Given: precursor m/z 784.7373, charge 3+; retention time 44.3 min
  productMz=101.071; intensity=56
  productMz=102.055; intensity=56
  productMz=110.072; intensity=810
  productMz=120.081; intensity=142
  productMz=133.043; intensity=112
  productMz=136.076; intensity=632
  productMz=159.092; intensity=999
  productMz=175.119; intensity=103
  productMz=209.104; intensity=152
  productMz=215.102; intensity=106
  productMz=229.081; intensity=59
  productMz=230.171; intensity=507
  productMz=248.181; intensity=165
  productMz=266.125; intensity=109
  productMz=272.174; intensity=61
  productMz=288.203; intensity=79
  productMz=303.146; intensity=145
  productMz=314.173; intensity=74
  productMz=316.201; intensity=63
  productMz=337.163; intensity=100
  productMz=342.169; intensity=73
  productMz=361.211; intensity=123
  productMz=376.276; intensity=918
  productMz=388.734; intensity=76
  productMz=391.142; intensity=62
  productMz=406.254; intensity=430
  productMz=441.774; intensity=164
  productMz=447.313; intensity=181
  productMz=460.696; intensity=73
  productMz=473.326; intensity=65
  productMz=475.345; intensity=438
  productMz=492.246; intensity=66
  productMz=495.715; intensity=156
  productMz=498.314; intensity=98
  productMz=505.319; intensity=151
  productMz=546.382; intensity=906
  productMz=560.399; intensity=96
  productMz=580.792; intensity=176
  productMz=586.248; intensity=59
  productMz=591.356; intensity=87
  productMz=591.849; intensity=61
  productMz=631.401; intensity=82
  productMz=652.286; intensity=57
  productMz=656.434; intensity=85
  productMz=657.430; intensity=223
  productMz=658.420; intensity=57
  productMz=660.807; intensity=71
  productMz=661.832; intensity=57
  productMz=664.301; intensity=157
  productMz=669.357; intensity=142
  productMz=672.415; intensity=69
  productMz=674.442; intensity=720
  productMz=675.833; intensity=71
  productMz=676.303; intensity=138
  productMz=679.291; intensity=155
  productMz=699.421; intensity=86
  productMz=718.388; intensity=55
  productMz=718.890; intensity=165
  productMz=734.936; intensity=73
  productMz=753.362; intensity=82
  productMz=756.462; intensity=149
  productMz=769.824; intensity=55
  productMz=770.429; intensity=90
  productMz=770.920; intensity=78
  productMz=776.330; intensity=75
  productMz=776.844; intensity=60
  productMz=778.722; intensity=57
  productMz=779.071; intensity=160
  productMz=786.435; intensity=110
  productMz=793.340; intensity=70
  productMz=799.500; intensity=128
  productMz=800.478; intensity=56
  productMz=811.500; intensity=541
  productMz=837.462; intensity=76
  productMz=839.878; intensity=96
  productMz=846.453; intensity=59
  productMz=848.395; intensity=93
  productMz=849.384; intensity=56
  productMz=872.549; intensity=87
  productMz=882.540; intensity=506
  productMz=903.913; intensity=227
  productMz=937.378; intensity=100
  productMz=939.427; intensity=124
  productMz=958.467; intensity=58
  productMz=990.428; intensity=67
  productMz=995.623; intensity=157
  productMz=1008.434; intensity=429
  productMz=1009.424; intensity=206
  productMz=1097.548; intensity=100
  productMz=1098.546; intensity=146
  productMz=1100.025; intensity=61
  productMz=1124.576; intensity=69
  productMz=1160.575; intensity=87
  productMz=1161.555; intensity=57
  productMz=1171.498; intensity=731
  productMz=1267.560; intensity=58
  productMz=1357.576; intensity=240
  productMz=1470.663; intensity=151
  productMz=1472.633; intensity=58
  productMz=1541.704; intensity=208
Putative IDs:
* (+229.16)-MMGDEGSAYWIAHQAVK(+229.16) [99%]
Elemental formula: C99[13C]8H164N24[15N]2O29S2 | Precursor mass error: +3.9 ppm | Intensity explained: 64% | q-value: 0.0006 | Measured neutral mass: 2351.190 Da | Termini: one end was not made by the enzyme
Labelled peaks: y1 376.276 | y2 475.345 | y3 546.382 | y4 674.442 | y5 811.500 | y5++ 406.254 | y6 882.540 | y6++ 441.774 | y7 995.623 | y7++ 498.314 | y8++ 591.356 | b1 361.211 | b4 664.301 | b5 793.340 | b8 1008.434 | b9 1171.498 | b10 1357.576 | b11 1470.663 | b12 1541.704 | b13++ 839.878 | b14++ 903.913 | b15++ 939.427 | y4-H2O 656.434 | b8-H2O 990.428 | int AH 209.104 | int HQ 266.125 | int AHQ 337.163 | immonium Q 101.071 | immonium E 102.055 | immonium H 110.072 | immonium Y 136.076 | immonium W 159.092 | cleaved tag 230.171

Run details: Sampled organism(s): Rattus norvegicus. Sample conditions: material: adenohypophysis; multiplexed conditions: negative control and GnRH (gonadorelin) treated. Cleavage enzyme: trypsin. The spectra come from Q Exactive HF, and fragmentation was by HCD.